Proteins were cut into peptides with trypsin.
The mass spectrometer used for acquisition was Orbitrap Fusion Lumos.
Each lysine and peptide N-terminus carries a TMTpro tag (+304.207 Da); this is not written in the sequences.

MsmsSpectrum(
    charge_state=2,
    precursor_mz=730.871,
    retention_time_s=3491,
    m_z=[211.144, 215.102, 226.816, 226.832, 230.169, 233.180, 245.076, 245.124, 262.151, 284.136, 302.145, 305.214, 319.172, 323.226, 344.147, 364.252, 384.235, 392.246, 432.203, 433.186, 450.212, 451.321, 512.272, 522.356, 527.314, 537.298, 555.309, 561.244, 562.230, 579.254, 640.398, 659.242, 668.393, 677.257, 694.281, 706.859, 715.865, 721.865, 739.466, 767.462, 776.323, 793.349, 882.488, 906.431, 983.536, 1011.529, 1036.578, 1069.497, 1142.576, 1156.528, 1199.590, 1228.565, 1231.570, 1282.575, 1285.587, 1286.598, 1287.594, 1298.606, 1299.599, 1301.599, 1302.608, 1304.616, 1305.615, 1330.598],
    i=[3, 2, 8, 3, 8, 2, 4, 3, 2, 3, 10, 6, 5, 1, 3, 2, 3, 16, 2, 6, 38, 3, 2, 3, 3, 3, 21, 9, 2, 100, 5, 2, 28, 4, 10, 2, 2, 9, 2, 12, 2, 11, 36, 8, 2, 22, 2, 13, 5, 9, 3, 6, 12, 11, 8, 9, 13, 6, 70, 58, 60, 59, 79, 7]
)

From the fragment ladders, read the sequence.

With a charge of 2+, the precursor at m/z 730.871 amounts to 1459.727 Da as a neutral molecule.

From the C-terminus, the y series, with water plus one proton (19.018) as its origin:
y2 262.151: +243.133 = a gap (could be R + S, in either order)
y3 319.172: +57.021 = G
y4 450.212: +131.040 = M
y5 579.254: +129.042 = E
y6 694.281: +115.027 = D
y7 793.349: +99.068 = V
y8 906.431: +113.082 = L/I
y9 1069.497: +163.066 = Y
Going from the last y ion to the whole peptide (MH+): 391.24 = S with the terminal +304.21

Start at 1.007 (a proton) and follow the b series from the N-terminus:
b1 392.246: +391.239 = S with the terminal +304.21
b2 555.309: +163.063 = Y
b3 668.393: +113.084 = L/I
b4 767.462: +99.069 = V
b5 882.488: +115.026 = D
b6 1011.529: +129.041 = E
b7 1142.576: +131.047 = M
b8 1199.590: +57.014 = G
Remaining mass between the last b ion and MH+ - H2O: 243.13 = a gap (could be R + S, in either order)

So far the sequence reads SYLVDEMG{243.133}, with masses in place of the unread parts. Each L may be isoleucine.

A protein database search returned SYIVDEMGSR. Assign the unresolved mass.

The gap of 243.133 is SR, calculated 243.133.
Calculated mass 1459.730 Da; observed 1459.727 Da.

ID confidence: 99%
Ions assigned: y2 (262.151) | y3 (319.172) | y4 (450.212) | y5 (579.254) | y6 (694.281) | y7 (793.349) | y8 (906.431) | y9 (1069.497) | b1 (392.246) | b2 (555.309) | b3 (668.393) | b4 (767.462) | b5 (882.488) | b6 (1011.529) | b7 (1142.576) | b8 (1199.590) | y2-NH3 (245.124) | y3-NH3 (302.145) | y4-H2O (432.203) | y4-NH3 (433.186) | y5-H2O (561.244) | y5-NH3 (562.230) | y6-NH3 (677.257) | y7-NH3 (776.323) | b2-H2O (537.298) | a1 (364.252) | a2 (527.314) | a3 (640.398) | a4 (739.466) | a6 (983.536) | parent-H2O^2 (721.865) | int. VD (215.102) | int. DE (245.076) | int. VDE (344.147) | intact tag (305.214)